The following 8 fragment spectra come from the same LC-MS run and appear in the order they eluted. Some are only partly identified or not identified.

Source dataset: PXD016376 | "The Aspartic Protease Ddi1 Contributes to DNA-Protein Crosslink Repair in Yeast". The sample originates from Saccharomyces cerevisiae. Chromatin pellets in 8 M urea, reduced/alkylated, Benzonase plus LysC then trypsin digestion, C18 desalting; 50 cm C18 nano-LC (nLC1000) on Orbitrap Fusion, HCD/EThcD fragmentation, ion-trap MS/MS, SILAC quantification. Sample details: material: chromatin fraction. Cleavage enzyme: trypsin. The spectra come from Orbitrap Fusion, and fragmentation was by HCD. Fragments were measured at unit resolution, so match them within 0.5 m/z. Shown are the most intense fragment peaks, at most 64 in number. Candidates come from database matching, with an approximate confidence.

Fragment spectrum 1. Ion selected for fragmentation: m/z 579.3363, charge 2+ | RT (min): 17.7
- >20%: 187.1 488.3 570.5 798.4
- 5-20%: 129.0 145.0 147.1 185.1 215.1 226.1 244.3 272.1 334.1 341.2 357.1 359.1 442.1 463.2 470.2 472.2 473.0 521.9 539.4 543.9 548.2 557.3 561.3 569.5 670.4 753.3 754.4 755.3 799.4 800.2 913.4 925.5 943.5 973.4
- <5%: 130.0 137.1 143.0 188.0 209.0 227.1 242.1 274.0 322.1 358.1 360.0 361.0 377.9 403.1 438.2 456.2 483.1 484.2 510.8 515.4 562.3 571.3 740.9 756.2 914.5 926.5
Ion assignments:
- y1, 185.1
- a2, 187.1
- b2, 215.1
- a3, 244.3
- b3, 272.1
- y2-NH3, 334.1
- b5-H2O, 438.2
- b5, 456.2
- y3-H2O, 470.2
- y8²⁺, 472.2
- y3, 488.3
- parent-H2O²⁺, 570.5
- b7, 670.4
- y8-H2O, 925.5
- y8, 943.5
- b9, 973.4
First choice: TIGIAVDHR(+10.01)R(+10.01)
Match confidence: 0.98
Error: +0.1 ppm | Neutral mass: 1156.658 Da

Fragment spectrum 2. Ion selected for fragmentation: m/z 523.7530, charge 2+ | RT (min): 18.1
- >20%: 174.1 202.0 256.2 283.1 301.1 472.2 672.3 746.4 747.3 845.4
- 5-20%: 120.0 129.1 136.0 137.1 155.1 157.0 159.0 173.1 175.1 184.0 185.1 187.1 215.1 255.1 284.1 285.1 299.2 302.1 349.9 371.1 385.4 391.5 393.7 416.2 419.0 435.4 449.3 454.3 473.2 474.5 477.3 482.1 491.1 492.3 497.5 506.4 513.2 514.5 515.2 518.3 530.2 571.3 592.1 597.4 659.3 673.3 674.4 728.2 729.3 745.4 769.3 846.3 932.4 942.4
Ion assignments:
- F immonium, 120.0
- y1-H2O, 137.1
- y1, 155.1
- a2, 174.1
- b2-H2O, 184.0
- b2-NH3, 185.1
- b2, 202.0
- b3-H2O, 283.1
- b3, 301.1
- b4-NH3, 371.1
- y3, 416.2
- y4-NH3, 513.2
- y4, 530.2
- y5, 659.3
- b7-NH3, 728.2
- b7, 745.4
- y6, 746.4
- y6 isotope, 747.3
- y7, 845.4
- y7 isotope, 846.3
- y8, 932.4
First choice: NSVSENNFK(+8.01)
Match confidence: 0.99
Error: -0.5 ppm | Neutral mass: 1045.491 Da

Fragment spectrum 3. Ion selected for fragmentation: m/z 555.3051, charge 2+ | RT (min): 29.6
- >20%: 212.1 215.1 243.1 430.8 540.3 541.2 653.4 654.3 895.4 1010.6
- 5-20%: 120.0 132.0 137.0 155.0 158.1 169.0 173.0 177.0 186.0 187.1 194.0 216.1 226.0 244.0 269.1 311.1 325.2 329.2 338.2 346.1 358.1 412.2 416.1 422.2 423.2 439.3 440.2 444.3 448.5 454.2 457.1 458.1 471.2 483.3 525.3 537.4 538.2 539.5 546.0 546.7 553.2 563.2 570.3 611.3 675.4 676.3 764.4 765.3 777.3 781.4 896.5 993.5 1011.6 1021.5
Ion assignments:
- y1-H2O, 137.0
- y1, 155.0
- a2, 187.1
- y2-H2O, 194.0
- y2, 212.1
- b2, 215.1
- b3-H2O, 311.1
- y3, 325.2
- b3, 329.2
- y4, 412.2
- y9²⁺, 448.5
- b4, 457.1
- y5, 483.3
- y6, 540.3
- y6 isotope, 541.2
- b5-NH3, 553.2
- b5, 570.3
- y7, 653.4
- y7 isotope, 654.3
- y8-NH3, 764.4
- y8-NH3 isotope, 765.3
- y8, 781.4
- y9, 895.4
- y9 isotope, 896.5
- y10-NH3, 993.5
- y10, 1010.6
- y10 isotope, 1011.6
First choice: VDNQIGASIGK(+8.01)
Match confidence: 0.99
Error: -1.0 ppm | Neutral mass: 1108.596 Da

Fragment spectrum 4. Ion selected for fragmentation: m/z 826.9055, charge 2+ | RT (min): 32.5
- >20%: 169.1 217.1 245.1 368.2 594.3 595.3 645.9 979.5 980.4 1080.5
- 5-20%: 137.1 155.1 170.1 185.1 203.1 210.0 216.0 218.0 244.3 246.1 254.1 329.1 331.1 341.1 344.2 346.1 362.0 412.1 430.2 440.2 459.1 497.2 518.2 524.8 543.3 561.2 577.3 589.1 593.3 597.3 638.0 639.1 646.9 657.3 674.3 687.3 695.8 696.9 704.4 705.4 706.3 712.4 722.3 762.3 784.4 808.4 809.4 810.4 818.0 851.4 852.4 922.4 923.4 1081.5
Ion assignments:
- y1-H2O, 137.1
- y1, 155.1
- a2, 217.1
- b2, 245.1
- y2, 254.1
- b3, 344.2
- y3, 368.2
- b4, 459.1
- y4, 497.2
- y5-NH3, 577.3
- y5, 594.3
- y5 isotope, 595.3
- b6-NH3, 657.3
- b6, 674.3
- y6-H2O, 704.4
- y6, 722.3
- b8-H2O, 784.4
- parent-H2O²⁺, 818.0
- y7, 851.4
- y7 isotope, 852.4
- y8, 922.4
- y8 isotope, 923.4
- y9, 979.5
- y9 isotope, 980.4
- y10, 1080.5
- y10 isotope, 1081.5
First choice: IMVDNTGAEQPENVK(+8.01)
Match confidence: 0.99
Error: -0.1 ppm | Neutral mass: 1651.796 Da

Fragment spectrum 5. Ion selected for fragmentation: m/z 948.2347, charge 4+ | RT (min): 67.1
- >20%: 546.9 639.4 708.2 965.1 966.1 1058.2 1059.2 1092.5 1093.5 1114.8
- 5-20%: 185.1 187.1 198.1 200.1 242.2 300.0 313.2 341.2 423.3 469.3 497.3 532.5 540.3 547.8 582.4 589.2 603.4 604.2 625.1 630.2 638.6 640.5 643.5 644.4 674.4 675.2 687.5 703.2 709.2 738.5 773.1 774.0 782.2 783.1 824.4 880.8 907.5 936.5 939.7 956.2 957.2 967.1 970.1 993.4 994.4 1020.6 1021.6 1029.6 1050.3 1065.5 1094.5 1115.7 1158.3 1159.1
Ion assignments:
- b2, 187.1
- y2, 242.2
- y3, 313.2
- b4, 423.3
- y5, 469.3
- b10²⁺, 497.3
- y6, 540.3
- b11²⁺, 546.9
- b12²⁺, 603.4
- b14²⁺, 674.4
- y7, 687.5
- b15²⁺, 738.5
- y8, 824.4
- b9, 936.5
- y18²⁺, 965.1
- b10, 993.4
- b10 isotope, 994.4
- y19²⁺, 1029.6
- y20²⁺, 1058.2
- b11, 1092.5
- b11 isotope, 1093.5
- y21²⁺, 1114.8
- y22²⁺, 1158.3
First choice: SVVHPGEMVGVLAAQSIGEPATQMTLNTFHFAGVASK(+8.01)
Match confidence: 0.99
Error: -0.3 ppm | Neutral mass: 3788.910 Da

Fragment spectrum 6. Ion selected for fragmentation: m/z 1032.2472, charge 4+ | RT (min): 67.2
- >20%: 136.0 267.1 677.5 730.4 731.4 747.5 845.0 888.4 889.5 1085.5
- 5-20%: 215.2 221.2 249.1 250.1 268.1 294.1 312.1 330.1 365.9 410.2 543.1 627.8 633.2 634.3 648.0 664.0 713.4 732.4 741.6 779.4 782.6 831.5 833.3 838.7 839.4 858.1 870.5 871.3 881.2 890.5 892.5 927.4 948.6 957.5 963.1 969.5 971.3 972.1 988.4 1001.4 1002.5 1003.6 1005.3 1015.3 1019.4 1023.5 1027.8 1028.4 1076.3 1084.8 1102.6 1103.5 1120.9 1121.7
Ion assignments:
- Y immonium, 136.0
- b2-H2O, 249.1
- b2, 267.1
- y2, 294.1
- y6²⁺, 365.9
- b11²⁺, 627.8
- y5, 633.2
- b12²⁺, 677.5
- y6, 730.4
- y6 isotope, 731.4
- y7, 831.5
- y8, 888.4
- y8 isotope, 889.5
- b8-H2O, 927.4
- y9, 1001.4
- b18²⁺, 1028.4
- y10, 1102.6
- y10 isotope, 1103.5
- b20²⁺, 1120.9
First choice: EHPFFTEGGHDVPLTNYLNAQYYTDITLGTPPQNFK as its M+1 isotope
Match confidence: 0.80
Close rivals: EHPFFTEGGHDVPLTN(+0.98)YLNAQYYTDITLGTPPQNFK (confidence 0.15)
Neutral mass: 4124.960 Da (M+1 peak)

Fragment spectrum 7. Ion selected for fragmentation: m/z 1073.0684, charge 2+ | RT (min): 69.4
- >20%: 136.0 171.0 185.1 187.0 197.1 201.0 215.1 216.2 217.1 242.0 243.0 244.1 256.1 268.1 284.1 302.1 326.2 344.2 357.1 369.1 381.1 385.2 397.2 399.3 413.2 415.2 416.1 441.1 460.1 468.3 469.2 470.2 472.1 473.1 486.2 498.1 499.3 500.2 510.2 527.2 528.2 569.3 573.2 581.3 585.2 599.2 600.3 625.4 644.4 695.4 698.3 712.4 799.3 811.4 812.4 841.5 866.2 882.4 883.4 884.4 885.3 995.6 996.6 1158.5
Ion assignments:
- Y immonium, 136.0
- a2, 187.0
- b2-H2O, 197.1
- b2, 215.1
- y2, 284.1
- b3, 344.2
- b4, 415.2
- b4 isotope, 416.1
- y4, 470.2
- b5-H2O, 510.2
- b5, 528.2
- y5, 569.3
- b6-H2O, 581.3
- b6, 599.2
- b6 isotope, 600.3
- y11-H2O²⁺, 644.4
- b7, 712.4
- y7, 811.4
- y15²⁺, 866.2
- y8, 882.4
- y8 isotope, 883.4
- y9, 995.6
- y10, 1158.5
First choice: LTEALAIQFYLANQVADEK(+8.01)
Match confidence: 0.99
Error: -1.0 ppm | Neutral mass: 2144.122 Da

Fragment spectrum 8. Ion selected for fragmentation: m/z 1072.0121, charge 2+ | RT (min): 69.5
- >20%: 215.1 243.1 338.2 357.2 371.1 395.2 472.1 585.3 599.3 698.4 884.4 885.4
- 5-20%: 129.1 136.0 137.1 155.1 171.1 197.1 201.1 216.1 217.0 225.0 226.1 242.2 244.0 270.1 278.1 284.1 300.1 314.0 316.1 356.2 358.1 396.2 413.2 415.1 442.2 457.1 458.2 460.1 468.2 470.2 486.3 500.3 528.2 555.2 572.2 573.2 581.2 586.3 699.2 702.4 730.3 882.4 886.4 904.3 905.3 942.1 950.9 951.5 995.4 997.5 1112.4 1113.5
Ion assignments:
- y1, 155.1
- a2, 215.1
- b2-H2O, 225.0
- b2, 243.1
- y2, 270.1
- b3-H2O, 338.2
- b3, 356.2
- y3, 357.2
- y3 isotope, 358.1
- b4-H2O, 395.2
- b4, 413.2
- y4, 472.1
- b6-H2O, 581.2
- y5, 585.3
- y5 isotope, 586.3
- b6, 599.3
- y6, 698.4
- y6 isotope, 699.2
- y7, 884.4
- y7 isotope, 885.4
- y17²⁺, 950.9
- y8, 997.5
First choice: EILGADTDESDIWILDSDK(+8.01)
Match confidence: 0.99
Error: +0.0 ppm | Neutral mass: 2142.010 Da